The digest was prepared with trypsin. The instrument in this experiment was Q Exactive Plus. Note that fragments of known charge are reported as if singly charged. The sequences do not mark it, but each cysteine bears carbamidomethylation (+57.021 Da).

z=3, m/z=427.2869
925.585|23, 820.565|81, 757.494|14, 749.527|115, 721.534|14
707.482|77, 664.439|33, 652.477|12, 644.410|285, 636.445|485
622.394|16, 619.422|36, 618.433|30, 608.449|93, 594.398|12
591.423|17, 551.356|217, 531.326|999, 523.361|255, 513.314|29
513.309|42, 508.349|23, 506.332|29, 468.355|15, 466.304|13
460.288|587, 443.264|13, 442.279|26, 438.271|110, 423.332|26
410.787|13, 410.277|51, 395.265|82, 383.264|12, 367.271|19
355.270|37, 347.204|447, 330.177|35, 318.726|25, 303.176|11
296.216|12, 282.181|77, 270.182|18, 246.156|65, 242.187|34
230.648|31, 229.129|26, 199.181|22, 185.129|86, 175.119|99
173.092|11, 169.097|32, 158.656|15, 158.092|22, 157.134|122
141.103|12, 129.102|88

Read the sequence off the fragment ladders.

The precursor has m/z 427.2869 and charge 3+, which gives a neutral mass of 1278.839 Da.

Here is the y series, read from the C-terminus and starting from water plus a proton (19.018):
y1 175.119: +156.101 = R
y2 246.156: +71.037 = A
y3 347.204: +101.048 = T
y4 460.288: +113.084 = L/I
y5 531.326: +71.038 = A
y6 644.410: +113.084 = L/I
y7 757.494: +113.084 = L/I
y9 925.585: +168.091 = a gap that may be A + P (this step gives no order)
Remaining mass between the last y ion and MH+: 354.26 = an open gap

With a proton (1.007) as the starting point, the b ladder from the N-terminus reads:
b2 242.187: +241.180 = a gap that may be K + L/I (this step gives no order)
b3 355.270: +113.083 = L/I
b5 523.361: +168.091 = a gap that may be A + P (this step gives no order)
b6 636.445: +113.084 = L/I
b7 749.527: +113.082 = L/I
b8 820.565: +71.038 = A

These singly charged ions give only part of the sequence: [gap 241.180]L[gap 168.091]LLALTAR. I and L are not distinguished.

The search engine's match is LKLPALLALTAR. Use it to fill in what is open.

241.180 = LK (calculated 241.179)
168.091 = PA (calculated 168.090)
Total: 1278.839 Da calculated, 1278.839 Da from the precursor.

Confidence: 98%
Identified fragments:
- PA-CO internal, 141.103
- AL-CO internal, 157.134
- y1-NH3, 158.092
- PA internal, 169.097
- TA internal, 173.092
- y1, 175.119
- AL internal, 185.129
- y2-NH3, 229.129
- y4^2, 230.648
- b2, 242.187
- y2, 246.156
- LPA internal, 282.181
- b6^2, 318.726
- y3-NH3, 330.177
- y3, 347.204
- b3, 355.270
- LPAL internal, 395.265
- KLPA internal, 410.277
- b8^2, 410.787
- y4-H2O, 442.279
- y4-NH3, 443.264
- y4, 460.288
- PALLA internal, 466.304
- b5-NH3, 506.332
- y5-H2O, 513.314
- b5, 523.361
- y5, 531.326
- a6, 608.449
- b6-H2O, 618.433
- b6-NH3, 619.422
- b6, 636.445
- y6, 644.410
- a7, 721.534
- b7, 749.527
- y7, 757.494
- b8, 820.565
- y9, 925.585